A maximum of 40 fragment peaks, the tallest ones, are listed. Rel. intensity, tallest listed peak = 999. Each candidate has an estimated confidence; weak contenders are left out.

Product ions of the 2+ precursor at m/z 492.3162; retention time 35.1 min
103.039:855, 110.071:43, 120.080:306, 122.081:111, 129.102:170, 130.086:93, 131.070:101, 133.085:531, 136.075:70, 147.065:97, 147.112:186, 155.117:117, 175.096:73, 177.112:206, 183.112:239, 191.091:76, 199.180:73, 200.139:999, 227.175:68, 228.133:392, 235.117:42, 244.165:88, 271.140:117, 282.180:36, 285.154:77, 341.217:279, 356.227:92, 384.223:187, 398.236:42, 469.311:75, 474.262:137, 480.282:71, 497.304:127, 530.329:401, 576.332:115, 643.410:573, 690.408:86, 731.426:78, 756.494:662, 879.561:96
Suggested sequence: NLLIGNVIK
Match probability: 0.99
Formula: C45H82N12O12
Bonds covered: 4 of 8
Species: Vibrio cholerae
Neutral mass: 982.618 Da
Peaks accounted for: 129.10 y1-18 | 130.09 y1-17 | 147.11 y1 | 199.18 int(LL-28) | 200.14 a2 | 227.18 int(LL) | 228.13 b2 | 271.14 int(GNV) | 285.15 int(IGN) | 341.22 b3 | 384.22 int(IGNV) | 398.24 int(LIGN) | 530.33 y5 | 643.41 y6 | 756.49 y7

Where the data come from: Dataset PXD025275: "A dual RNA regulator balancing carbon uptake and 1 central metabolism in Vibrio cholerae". The sample under study is from Vibrio cholerae O1 biovar El Tor str. N16961. The sample: material: cell lysate immunoprecipitate; genotype: wild type with empty vector control; treatment: anti-FLAG pull-down; medium: LB; time: mid-log phase. For digestion, trypsin was used. Fragmentation: HCD; instrument: Q Exactive Plus.